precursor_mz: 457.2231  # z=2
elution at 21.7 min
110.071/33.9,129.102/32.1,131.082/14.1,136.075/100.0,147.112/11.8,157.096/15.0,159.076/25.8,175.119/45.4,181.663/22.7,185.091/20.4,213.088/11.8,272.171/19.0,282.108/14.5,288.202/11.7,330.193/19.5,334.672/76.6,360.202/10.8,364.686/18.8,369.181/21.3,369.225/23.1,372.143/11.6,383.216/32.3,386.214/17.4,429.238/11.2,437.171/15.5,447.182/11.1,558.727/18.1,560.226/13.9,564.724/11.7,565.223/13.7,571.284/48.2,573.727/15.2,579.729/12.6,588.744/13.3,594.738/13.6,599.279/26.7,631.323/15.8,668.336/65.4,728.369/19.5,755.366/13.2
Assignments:
- 334.672: y6(2+)
- 668.336: y6
- 571.284: y5
- 175.119: y1
- 159.076: b2
- 369.225: y3
- 369.181: y7-H2O(2+)
- 272.171: y2
- 131.082: a2
- 755.366: y7
Top hit: TGSPDSPPR
Confidence: almost certain
Alternative assignments: nothing close
PTMs: none
Chemical formula: C37H60N12O15
Error: +1.7 ppm
Cleavages seen: 6 of 8
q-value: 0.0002
Protein: 2-succinyl-5-enolpyruvyl-6-hydroxy-3-cyclohexene-1-carboxylate synthase (menD, P9WK11)
Neutral mass: 912.432 Da
Order not fixed by the main ion series: T1-G2, D5-S6

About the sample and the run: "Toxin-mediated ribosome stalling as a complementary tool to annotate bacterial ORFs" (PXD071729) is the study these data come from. The biological material was derived from Mycobacterium tuberculosis H37Rv. Proteolysis was carried out with trypsin. What were the spectra measured on? Orbitrap Eclipse.